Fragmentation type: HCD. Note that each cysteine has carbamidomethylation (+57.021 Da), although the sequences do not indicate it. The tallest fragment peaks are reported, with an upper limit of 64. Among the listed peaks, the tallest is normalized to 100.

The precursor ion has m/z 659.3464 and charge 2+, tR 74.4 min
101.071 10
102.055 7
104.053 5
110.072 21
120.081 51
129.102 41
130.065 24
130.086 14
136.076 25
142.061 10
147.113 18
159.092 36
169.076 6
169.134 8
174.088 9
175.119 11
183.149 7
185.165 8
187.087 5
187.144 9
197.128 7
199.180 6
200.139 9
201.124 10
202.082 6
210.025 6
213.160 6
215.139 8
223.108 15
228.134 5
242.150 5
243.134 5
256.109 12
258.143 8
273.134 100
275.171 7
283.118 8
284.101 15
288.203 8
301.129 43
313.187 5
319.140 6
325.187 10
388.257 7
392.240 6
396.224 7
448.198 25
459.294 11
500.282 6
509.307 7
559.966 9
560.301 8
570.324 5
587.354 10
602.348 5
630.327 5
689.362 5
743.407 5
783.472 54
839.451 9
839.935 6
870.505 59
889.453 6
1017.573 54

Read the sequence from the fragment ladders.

The 2+ precursor at m/z 659.3464 corresponds to a neutral mass of 1316.678 Da.

y ladder, read from the C-terminal end, beginning with water plus a proton (19.018):
y1 147.113: +128.095 = K
y2 275.171: +128.058 = Q
y3 388.257: +113.086 = L/I
y4 459.294: +71.037 = A
y5 587.354: +128.060 = Q
y7 783.472: +196.118 = perhaps P + V (order unknown)
y8 870.505: +87.033 = S
y9 1017.573: +147.068 = F
Subtracting the last y ion from MH+: 300.11 = perhaps H + Y, or N + W (order unknown)

The b series goes from the N-terminus, and its starting value is a proton (1.007):
b2 301.129: +300.122 = perhaps H + Y, or N + W (order unknown)
b3 448.198: +147.069 = F

Putting the steps together: {300.122}FS{196.118}QALQK. This is not a full sequence. L = Leu or Ile.

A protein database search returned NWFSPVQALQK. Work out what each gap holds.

- NW: calculated 300.122, observed 300.122
- PV: calculated 196.121, observed 196.118
Total: 1316.688 Da calculated, 1316.678 Da from the precursor.

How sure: 0.90
Peak assignments: [(147.113, "y1 +K"), (275.171, "y2 +Q"), (388.257, "y3 +L"), (459.294, "y4 +A"), (587.354, "y5 +Q"), (783.472, "y7 +PV"), (392.240, "y7++"), (870.505, "y8 +S"), (1017.573, "y9 +F"), (301.129, "b2 +NW"), (448.198, "b3 +F"), (129.102, "y1-H2O"), (130.086, "y1-NH3"), (258.143, "y2-NH3"), (570.324, "y5-NH3"), (500.282, "y9-H2O++"), (283.118, "b2-H2O"), (284.101, "b2-NH3"), (273.134, "a2"), (169.134, "PV-CO internal"), (197.128, "PV internal"), (200.139, "VQ-CO internal"), (228.134, "VQ internal"), (242.150, "LQ internal"), (313.187, "QAL internal"), (325.187, "PVQ internal"), (396.224, "PVQA internal"), (509.307, "PVQAL internal"), (101.071, "imm Q"), (120.081, "imm F"), (159.092, "imm W")]